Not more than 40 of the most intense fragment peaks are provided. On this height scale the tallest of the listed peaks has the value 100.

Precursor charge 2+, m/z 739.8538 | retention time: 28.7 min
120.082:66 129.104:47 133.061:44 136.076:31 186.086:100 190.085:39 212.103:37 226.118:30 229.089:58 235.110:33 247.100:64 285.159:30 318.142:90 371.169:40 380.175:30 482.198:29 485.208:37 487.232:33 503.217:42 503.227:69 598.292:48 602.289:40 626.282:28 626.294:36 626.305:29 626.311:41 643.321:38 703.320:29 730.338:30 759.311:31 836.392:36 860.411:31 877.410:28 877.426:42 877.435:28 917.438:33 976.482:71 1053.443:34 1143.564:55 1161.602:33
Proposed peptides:
#1 GPGANFVSFVGQAGGGG (very high)
PTMs: none
Molecular formula: C65H95N19O21
Mass error: -1.3 ppm
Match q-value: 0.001
Marked peaks:
- y2, 133.061
- y3, 190.085
- y4, 247.100
- y5, 318.142
- y7, 503.217
- y8, 602.289
- y10, 836.392
- b3, 212.103
- b7, 643.321
- b8, 730.338
- b9, 877.426
- b10, 976.482
- y11-H2O, 917.438
- b7-NH3, 626.294
- b12-H2O, 1143.564
- internal AN, 186.086
- internal PGA, 226.118
- internal SF, 235.110
- internal PGANF, 487.232
- F immonium, 120.082

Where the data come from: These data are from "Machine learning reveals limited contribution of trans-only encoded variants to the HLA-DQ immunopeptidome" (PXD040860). The sample analysed here came from Homo sapiens. Was there a digestion step? No, the peptides were measured without protease treatment. The measurements were made on TripleTOF 5600.